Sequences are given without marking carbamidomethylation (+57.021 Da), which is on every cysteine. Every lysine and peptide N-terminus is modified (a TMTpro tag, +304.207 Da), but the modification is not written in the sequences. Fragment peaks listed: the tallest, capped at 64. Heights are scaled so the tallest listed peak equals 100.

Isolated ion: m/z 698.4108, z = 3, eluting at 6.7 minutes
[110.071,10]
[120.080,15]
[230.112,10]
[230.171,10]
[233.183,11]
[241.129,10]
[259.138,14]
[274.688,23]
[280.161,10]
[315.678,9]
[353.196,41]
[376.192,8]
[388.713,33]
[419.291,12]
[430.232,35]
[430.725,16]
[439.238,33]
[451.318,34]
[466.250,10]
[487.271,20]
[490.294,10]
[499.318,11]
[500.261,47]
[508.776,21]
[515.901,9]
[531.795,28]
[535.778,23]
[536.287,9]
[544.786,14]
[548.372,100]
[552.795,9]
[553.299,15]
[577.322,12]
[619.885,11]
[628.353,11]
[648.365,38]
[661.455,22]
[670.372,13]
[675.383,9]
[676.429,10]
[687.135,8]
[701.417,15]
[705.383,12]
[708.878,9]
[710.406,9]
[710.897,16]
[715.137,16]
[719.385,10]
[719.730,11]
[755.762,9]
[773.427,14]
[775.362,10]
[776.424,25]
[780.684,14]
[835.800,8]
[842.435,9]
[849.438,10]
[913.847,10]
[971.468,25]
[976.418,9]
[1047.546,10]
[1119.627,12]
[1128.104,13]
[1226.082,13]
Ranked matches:
1) ANSAGATR[Deamidated]AVEVLPK: 90%
Protein: Gelsolin (GSN, P06396)
Position in protein: 570-584
Protein's organism: Homo sapiens
Stretches of unproven order: A1-N2, T7-A9, V10-V12
Identified fragments: 230.11: GAT internal, 274.69: y2²⁺, 451.32: y1, 490.29: b2, 508.78: b8-H2O²⁺, 544.79: b9-NH3²⁺, 548.37: y2, 553.30: b9²⁺, 577.32: b3, 648.37: b4, 661.46: y3, 705.38: b5, 773.43: b13²⁺, 776.42: b6

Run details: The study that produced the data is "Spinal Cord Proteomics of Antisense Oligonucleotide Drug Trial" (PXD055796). This sample is of Homo sapiens origin. Recorded for this sample: run type: fraction series; material: spinal cord tissue; extract: high-pH reversed-phase peptide fraction; fraction: 87. Digestion was done with trypsin. Setup: Orbitrap Astral, HCD.